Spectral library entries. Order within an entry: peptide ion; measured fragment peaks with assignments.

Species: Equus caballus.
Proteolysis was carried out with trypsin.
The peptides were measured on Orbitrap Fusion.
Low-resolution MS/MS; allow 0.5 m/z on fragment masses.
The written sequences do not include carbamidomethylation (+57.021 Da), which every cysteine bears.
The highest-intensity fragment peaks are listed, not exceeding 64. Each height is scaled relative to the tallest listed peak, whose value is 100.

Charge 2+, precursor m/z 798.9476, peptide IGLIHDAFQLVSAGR
534.40 [14] "b5",
601.19 [26],
602.57 [14],
645.67 [16],
657.67 [16],
669.79 [43],
674.65 [13],
678.33 [36],
690.15 [21],
691.25 [14],
708.82 [13],
716.50 [18],
720.67 [23],
730.52 [15],
734.45 [16],
742.04 [90],
744.74 [100],
745.77 [15],
747.06 [89],
749.65 [14],
754.50 [20],
758.98 [17],
764.30 [21],
770.38 [13],
772.49 [19],
774.30 [22],
779.32 [41],
780.27 [21],
781.34 [54],
782.40 [22],
790.15 [17] "precursor-H2O++",
790.97 [18],
850.49 [14],
867.24 [16],
871.60 [21],
877.53 [16] "y8",
886.47 [19],
898.95 [18],
909.02 [15],
911.30 [14],
912.30 [15],
915.69 [20],
916.72 [17],
920.50 [58],
929.28 [22],
944.69 [13],
948.47 [25] "y9",
967.70 [40],
968.50 [13],
974.91 [18],
994.76 [15],
1002.33 [13],
1004.19 [37],
1016.63 [13],
1063.44 [44] "y10",
1064.47 [21] "y10 isotope",
1075.68 [13],
1108.45 [19] "b10",
1134.55 [24],
1156.69 [13],
1200.52 [23] "y11",
1201.40 [17] "y11 isotope",
1207.53 [22] "b11",
1208.64 [14] "b11 isotope"
Probability: 0.99

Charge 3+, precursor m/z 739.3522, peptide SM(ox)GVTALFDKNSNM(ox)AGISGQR
351.38 [12],
363.18 [16],
447.24 [22] "y4",
609.50 [12] "y17+++",
610.41 [13],
617.33 [35] "y6",
618.36 [15] "y6 isotope",
633.77 [19],
657.13 [13],
683.30 [13],
688.38 [16] "y7",
689.38 [18],
695.03 [12],
697.55 [22] "y13++",
702.75 [18],
706.37 [18],
707.68 [24],
708.36 [15],
709.40 [13],
710.44 [14],
711.47 [13],
712.54 [23],
713.34 [12],
718.13 [41],
719.00 [37],
721.35 [29],
722.36 [27],
724.38 [11],
726.53 [14],
727.60 [36],
728.59 [61],
729.55 [18],
730.52 [51],
731.26 [24],
733.61 [19] "precursor-H2O+++",
756.34 [11],
771.10 [57] "y14++",
771.89 [14],
791.57 [16] "b15-H2O++",
800.55 [15] "b15++",
827.70 [32] "y15++",
836.40 [20],
847.80 [13],
848.69 [12],
861.54 [15],
862.72 [15],
863.56 [17],
864.82 [19],
871.62 [12],
885.61 [20] "b17++",
904.85 [19],
913.64 [100] "y17++",
914.46 [58],
917.55 [39],
931.88 [30],
956.42 [11],
963.31 [15] "y18++",
964.14 [11],
983.41 [16],
985.54 [23],
991.76 [95] "y19++",
992.58 [38],
1021.55 [15] "b20++",
1237.68 [13]
Probability: 0.99

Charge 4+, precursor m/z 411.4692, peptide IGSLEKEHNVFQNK
136.11 [2],
199.24 [2],
207.10 [2],
227.18 [2],
235.13 [8],
236.15 [2],
263.16 [4],
336.92 [3],
352.85 [2],
360.68 [11],
364.04 [2],
364.85 [2],
369.18 [2],
370.02 [5],
375.17 [2],
389.24 [2],
391.52 [1],
393.33 [1],
395.44 [3],
397.44 [1],
398.60 [2],
399.81 [2],
400.87 [1],
402.06 [4],
402.85 [11],
404.24 [5],
405.09 [6],
448.01 [4],
450.34 [2],
456.07 [2],
456.98 [2],
462.51 [2],
463.76 [3],
470.01 [31],
476.23 [8],
481.41 [2],
482.10 [3],
483.96 [2],
485.08 [33],
486.10 [7],
490.73 [4],
491.58 [10] "y12+++",
492.51 [2],
493.63 [2],
499.24 [4],
501.66 [2],
502.43 [22],
503.40 [3],
504.76 [10] "b9++",
505.42 [6],
509.79 [1],
510.83 [100] "y13+++",
519.08 [3],
525.02 [1],
536.30 [8] "y4",
537.23 [2] "y4 isotope",
540.54 [3],
546.46 [6],
547.46 [2],
554.41 [2],
559.00 [2],
562.26 [2],
566.36 [4],
566.98 [7]
Probability: 0.98

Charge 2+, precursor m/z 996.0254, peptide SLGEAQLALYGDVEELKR
752.47 [20] "b8-H2O",
773.57 [45] "y6",
785.77 [16],
793.76 [15],
837.06 [52],
838.26 [17],
865.48 [23] "b9-H2O",
883.49 [15] "b9",
887.59 [33],
888.72 [17],
889.57 [19],
896.25 [42] "y16++",
903.67 [18],
908.43 [19],
914.97 [15],
920.64 [16],
924.72 [15],
929.69 [22],
931.59 [30],
936.15 [19],
942.63 [19],
945.65 [100] "y8",
946.74 [34] "y8 isotope",
947.96 [19],
952.53 [46] "y17++",
953.29 [37],
959.68 [21],
963.70 [19],
967.84 [20],
976.34 [16],
977.72 [28],
978.53 [38],
981.18 [19],
986.84 [16],
987.68 [25],
1025.11 [17],
1026.20 [26],
1037.25 [47],
1038.32 [18],
1044.79 [31],
1045.77 [37],
1046.64 [50] "b10",
1077.78 [32],
1085.28 [20],
1086.31 [15],
1090.18 [16],
1106.46 [21],
1107.34 [17],
1108.65 [97] "y9",
1109.57 [30] "y9 isotope",
1114.80 [17],
1117.37 [15],
1119.88 [15],
1150.69 [19],
1182.91 [16],
1204.25 [22],
1218.60 [20] "b12",
1221.72 [58] "y10",
1222.82 [31] "y10 isotope",
1244.76 [27],
1276.95 [21],
1292.76 [69] "y11",
1293.87 [22] "y11 isotope",
1405.82 [29] "y12"
Probability: 0.99